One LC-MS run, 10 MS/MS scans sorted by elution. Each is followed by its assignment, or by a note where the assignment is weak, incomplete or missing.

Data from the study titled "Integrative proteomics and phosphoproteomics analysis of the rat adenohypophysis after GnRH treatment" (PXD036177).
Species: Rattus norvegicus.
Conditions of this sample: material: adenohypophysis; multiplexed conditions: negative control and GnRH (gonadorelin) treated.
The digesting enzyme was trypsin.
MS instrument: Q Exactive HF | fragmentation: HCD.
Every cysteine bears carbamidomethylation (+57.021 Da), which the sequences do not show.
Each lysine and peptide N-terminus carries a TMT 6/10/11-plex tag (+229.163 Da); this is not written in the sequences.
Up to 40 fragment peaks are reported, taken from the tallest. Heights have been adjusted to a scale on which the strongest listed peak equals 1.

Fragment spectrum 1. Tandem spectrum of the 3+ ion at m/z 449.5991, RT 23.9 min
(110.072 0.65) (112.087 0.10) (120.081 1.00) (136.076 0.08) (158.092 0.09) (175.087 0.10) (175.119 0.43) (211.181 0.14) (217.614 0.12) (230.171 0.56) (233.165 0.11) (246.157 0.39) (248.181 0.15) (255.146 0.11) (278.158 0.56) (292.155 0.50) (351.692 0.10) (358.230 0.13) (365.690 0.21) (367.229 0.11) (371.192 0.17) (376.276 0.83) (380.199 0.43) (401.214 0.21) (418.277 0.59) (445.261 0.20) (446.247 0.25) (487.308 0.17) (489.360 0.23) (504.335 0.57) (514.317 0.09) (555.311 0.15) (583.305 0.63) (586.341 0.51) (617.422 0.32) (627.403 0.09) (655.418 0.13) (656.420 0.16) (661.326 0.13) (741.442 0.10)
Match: ESHFLQK
Probability: 98%
Competing matches: none
Precursor mass error: -0.4 ppm | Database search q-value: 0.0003 | Observed mass: 1345.775 Da | Stretches of unproven order: E1-S2
Peaks accounted for: imm H 110.072, imm F 120.081, tag ion 230.171, b3++ 292.155, b4++ 365.690, y1 376.276, b2 446.247, y2-NH3 487.308, y2 504.335, a3 555.311, b3 583.305, y3 617.422

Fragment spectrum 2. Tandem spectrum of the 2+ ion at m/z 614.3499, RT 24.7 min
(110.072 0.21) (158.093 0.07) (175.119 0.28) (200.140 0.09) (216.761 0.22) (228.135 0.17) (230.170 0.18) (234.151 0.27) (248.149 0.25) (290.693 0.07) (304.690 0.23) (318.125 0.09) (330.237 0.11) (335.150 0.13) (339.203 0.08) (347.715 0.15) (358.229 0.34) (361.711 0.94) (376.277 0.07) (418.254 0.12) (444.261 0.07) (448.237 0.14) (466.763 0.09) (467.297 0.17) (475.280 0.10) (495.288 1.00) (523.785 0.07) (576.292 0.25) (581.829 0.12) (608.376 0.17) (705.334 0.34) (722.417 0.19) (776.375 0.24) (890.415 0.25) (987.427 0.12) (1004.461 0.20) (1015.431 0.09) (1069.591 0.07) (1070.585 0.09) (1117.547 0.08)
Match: DAQEALVPR
Probability: 60%
Competing matches: none
Observed mass: 1226.685 Da
Peaks accounted for: y1-NH3 158.093, y1 175.119, tag ion 230.170, y4-NH3++ 234.151, y4-NH3 467.297
Likely co-fragmented peptide: QHLNLNNAEQLCR (3+), giving y2 335.150, y3 448.237, b2 495.288, y4 576.292, b3 608.376, y5 705.334, b4 722.417, y6 776.375, y7 890.415, y8 1004.461, y9 1117.547

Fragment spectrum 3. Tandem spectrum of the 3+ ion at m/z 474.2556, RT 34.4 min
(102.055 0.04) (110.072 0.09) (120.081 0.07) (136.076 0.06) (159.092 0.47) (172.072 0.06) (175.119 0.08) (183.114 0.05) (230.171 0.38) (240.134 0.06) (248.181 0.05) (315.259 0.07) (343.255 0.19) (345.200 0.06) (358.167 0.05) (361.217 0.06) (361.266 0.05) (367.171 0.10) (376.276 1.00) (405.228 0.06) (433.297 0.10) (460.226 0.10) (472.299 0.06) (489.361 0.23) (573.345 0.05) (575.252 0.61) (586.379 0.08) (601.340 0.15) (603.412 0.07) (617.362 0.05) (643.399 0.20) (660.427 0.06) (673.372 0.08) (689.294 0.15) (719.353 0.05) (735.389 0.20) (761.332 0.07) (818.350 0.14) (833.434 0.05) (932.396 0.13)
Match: DDDWGNIK
Probability: 99%
Competing matches: none
Precursor mass error: +3.5 ppm | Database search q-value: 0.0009 | Observed mass: 1419.745 Da | Stretches of unproven order: none
Peaks accounted for: imm W 159.092, internal-GN 172.072, tag ion 230.171, b1 345.200, y1 376.276, b2 460.226, y2 489.361, b3 575.252, y3-NH3 586.379, y4-NH3 643.399, y4 660.427, b4 761.332, b5 818.350, b6 932.396

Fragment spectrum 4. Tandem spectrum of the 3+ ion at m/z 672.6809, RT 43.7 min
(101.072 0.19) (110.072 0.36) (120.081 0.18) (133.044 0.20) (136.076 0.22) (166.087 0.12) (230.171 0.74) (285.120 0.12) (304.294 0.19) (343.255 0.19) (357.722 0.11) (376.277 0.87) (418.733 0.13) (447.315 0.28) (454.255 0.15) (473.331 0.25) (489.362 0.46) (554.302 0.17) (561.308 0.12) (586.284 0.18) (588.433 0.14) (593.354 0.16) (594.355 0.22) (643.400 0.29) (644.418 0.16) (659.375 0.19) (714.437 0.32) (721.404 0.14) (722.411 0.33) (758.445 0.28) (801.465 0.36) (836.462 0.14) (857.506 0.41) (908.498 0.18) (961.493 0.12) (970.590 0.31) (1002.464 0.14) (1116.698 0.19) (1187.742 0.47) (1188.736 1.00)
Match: LLTSHDCDVLESELR
Probability: 60%
Competing matches: none
Observed mass: 2015.021 Da
Peaks accounted for: imm H 110.072, imm C(cam) 133.044, tag ion 230.171, b1 343.255, b8++ 586.284, b4 644.418

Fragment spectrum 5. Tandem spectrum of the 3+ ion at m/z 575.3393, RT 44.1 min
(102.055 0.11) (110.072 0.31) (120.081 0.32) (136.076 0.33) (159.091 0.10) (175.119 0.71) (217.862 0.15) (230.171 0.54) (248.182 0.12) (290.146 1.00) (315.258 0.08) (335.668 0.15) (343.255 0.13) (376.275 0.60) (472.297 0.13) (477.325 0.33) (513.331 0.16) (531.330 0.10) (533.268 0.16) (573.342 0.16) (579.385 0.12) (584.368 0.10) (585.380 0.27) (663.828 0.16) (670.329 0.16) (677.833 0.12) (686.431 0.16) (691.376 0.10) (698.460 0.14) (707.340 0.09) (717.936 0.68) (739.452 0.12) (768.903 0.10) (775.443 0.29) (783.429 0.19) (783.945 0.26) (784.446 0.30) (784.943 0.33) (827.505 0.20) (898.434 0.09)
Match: ITELLYKDDR
Probability: 98%
Competing matches: none
Precursor mass error: +2.3 ppm | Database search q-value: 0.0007 | Observed mass: 1722.996 Da | Stretches of unproven order: T2-E3, L5-D8
Peaks accounted for: imm E 102.055, imm Y 136.076, y1 175.119, tag ion 230.171, y2 290.146, a1 315.258, b1 343.255, b3 573.342, b4 686.431, y9++ 691.376, b8++ 717.936, b9++ 775.443

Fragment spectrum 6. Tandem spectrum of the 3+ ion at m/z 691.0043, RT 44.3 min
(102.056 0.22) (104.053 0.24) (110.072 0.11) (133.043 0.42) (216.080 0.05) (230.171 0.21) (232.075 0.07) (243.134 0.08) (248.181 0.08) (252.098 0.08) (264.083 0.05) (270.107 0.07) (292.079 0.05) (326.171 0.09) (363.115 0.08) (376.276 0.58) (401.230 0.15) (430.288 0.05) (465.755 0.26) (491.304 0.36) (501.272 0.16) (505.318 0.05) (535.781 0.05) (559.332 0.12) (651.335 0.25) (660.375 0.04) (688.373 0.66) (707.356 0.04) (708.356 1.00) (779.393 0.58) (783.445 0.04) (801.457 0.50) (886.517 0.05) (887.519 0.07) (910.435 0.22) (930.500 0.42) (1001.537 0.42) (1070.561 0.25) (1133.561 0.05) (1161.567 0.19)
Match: TVEEIEACMAGCDK
Probability: 99%
Competing matches: none
Precursor mass error: +3.5 ppm | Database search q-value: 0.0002 | Observed mass: 2069.991 Da | Stretches of unproven order: T1-V2
Peaks accounted for: imm E 102.056, imm M 104.053, imm C(cam) 133.043, tag ion 230.171, internal-AC 232.075, internal-EI 243.134, internal-CM-CO 264.083, internal-CM 292.079, y3++ 326.171, internal-ACM 363.115, y1 376.276, b2 430.288, y2 491.304, b3 559.332, y3 651.335, a4 660.375, b4 688.373, y4 708.356, y5 779.393, b5-H2O 783.445, b5 801.457, y6 910.435, b6 930.500, b7 1001.537, b8 1161.567

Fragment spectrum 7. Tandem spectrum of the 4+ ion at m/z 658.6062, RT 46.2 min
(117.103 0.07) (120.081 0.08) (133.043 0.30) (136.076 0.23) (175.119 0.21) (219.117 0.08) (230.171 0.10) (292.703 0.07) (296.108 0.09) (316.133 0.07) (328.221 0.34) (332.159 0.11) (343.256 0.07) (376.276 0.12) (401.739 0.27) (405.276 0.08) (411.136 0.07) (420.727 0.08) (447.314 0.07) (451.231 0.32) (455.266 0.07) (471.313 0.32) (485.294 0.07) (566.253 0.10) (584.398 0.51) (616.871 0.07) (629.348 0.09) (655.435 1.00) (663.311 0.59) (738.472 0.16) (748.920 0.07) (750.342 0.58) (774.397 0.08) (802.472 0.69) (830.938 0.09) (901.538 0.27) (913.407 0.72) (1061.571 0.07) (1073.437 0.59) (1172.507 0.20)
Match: VDGQQTIIACIESHQFQAK
Probability: 90%
Competing matches: none
Precursor mass error: +2.5 ppm | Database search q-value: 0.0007 | Observed mass: 2630.396 Da | Stretches of unproven order: V1-Q4, Q5-I7, A9-Q17
Peaks accounted for: imm F 120.081, imm C(cam) 133.043, tag ion 230.171, y1 376.276, y2 447.314, b4 629.348, y11++ 774.397, y12++ 830.938
Likely co-fragmented peptide: LQLAM[+15.9949]VCYSPDFER (3+), giving y1 175.119, y3 451.231, b2 471.313, y4 566.253, b3 584.398, b4 655.435, y5 663.311, y6 750.342, b5 802.472, b6 901.538, y7 913.407, b7 1061.571, y8 1073.437, y9 1172.507

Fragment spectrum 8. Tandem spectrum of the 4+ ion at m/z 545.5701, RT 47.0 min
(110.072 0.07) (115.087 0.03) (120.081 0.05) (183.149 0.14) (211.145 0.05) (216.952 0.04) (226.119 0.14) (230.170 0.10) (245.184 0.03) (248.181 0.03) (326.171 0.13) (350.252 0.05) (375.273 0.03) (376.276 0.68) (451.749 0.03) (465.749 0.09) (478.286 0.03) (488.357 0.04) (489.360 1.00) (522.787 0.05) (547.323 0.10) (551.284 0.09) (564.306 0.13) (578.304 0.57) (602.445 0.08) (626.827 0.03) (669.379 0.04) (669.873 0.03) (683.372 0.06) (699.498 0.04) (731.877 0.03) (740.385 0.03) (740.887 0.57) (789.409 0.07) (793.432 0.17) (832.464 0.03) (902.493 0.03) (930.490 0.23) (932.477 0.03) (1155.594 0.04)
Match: FTISDHPQPIDPLLK
Probability: 99%
Competing matches: none
Precursor mass error: +2.7 ppm | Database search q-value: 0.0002 | Observed mass: 2178.251 Da | Stretches of unproven order: F1-T2, I3-D5, P7-Q8
Peaks accounted for: imm H 110.072, imm F 120.081, internal-PI-CO 183.149, internal-PI 211.145, internal-PQ 226.119, tag ion 230.170, y2++ 245.184, internal-PID 326.171, y4++ 350.252, y1 376.276, b6++ 465.749, b2 478.286, y2 489.360, internal-PQPID 551.284, b8++ 578.304, y3 602.445, b9++ 626.827, b10++ 683.372, y4 699.498, b11-H2O++ 731.877, b11++ 740.887, b12++ 789.409, b5 793.432, b14++ 902.493, b6 930.490, b8 1155.594

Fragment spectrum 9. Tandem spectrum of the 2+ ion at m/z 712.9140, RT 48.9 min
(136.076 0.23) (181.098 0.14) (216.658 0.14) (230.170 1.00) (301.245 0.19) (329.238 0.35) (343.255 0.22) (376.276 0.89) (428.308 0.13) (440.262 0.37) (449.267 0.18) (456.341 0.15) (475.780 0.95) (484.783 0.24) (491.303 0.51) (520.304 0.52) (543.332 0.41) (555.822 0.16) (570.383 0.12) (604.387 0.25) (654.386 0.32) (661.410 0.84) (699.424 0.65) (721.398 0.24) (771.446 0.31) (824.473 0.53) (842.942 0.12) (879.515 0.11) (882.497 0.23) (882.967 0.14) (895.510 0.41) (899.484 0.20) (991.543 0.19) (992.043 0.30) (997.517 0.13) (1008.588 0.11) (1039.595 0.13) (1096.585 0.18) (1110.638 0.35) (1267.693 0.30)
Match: VVDLDMFK
Probability: 99%
Competing matches: none
Precursor mass error: -1.1 ppm | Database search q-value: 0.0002 | Observed mass: 1423.813 Da | Stretches of unproven order: L4-D5, M6-F7
Peaks accounted for: tag ion 230.170, a1 301.245, b1 329.238, y1 376.276, b2 428.308, b3 543.332, y3 654.386, b5 771.446, y5 882.497, y6 997.517, y7 1096.585

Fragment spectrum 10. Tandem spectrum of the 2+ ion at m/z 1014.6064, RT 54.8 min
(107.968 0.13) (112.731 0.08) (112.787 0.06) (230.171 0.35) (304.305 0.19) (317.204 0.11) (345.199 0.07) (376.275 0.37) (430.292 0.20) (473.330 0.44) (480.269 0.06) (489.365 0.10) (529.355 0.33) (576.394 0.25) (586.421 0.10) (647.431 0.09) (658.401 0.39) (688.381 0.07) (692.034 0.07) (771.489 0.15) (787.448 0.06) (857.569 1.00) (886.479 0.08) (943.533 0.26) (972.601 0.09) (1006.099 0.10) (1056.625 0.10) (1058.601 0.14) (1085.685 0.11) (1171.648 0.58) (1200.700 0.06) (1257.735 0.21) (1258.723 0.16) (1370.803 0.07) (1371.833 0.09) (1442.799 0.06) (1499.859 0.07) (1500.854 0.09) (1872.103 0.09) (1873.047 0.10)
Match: DITEVTAVAEAILPK
Probability: 99%
Competing matches: none
Precursor mass error: +3.1 ppm | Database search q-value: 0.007 | Observed mass: 2027.198 Da | Stretches of unproven order: I2-E4, T6-V8, A9-I12
Peaks accounted for: tag ion 230.171, a1 317.204, b1 345.199, y1 376.275, a2 430.292, y2 473.330, y3 586.421, b4 688.381, b5 787.448, precursor-NH3++ 1006.099, b8 1058.601, b12 1442.799